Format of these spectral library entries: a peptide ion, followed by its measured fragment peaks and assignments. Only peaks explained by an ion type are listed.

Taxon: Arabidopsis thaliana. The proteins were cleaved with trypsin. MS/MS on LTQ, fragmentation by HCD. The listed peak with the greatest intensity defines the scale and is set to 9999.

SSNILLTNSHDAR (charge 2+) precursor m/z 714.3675
175.119(2674) y1
246.156(6244) y2
261.120(1815) a3
271.102(1233) b3-H2O
289.114(7934) b3
374.203(4739) a4
402.200(6036) b4
487.286(1176) a5
515.282(1824) b5
585.274(1731) y5
699.317(3133) y6
800.364(8845) y7
913.448(9999) y8
1026.533(8108) y9
Probability correct: 0.99